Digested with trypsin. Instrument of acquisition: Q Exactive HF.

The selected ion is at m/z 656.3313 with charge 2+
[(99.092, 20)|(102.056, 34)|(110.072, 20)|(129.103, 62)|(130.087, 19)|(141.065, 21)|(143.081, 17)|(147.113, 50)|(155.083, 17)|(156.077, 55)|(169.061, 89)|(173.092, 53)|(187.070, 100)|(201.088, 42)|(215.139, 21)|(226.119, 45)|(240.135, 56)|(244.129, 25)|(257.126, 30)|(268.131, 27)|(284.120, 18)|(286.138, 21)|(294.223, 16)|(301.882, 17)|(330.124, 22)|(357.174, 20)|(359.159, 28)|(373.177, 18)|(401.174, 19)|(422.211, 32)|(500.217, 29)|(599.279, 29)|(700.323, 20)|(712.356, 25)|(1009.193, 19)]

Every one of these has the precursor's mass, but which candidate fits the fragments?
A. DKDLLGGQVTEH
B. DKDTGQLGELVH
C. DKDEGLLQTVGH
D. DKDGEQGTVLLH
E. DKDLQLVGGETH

E, that is, DKDLQLVGGETH.

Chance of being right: 0.98
Peak annotations:
| m/z | ion |
|---|---|
| 156.077 | y1 |
| 257.126 | y2 |
| 500.217 | y5 |
| 599.279 | y6 |
| 712.356 | y7 |
| 244.129 | b2 |
| 359.159 | b3 |
| 226.119 | b2-H2O |
| 102.056 | imm(E) |
| 110.072 | imm(H) |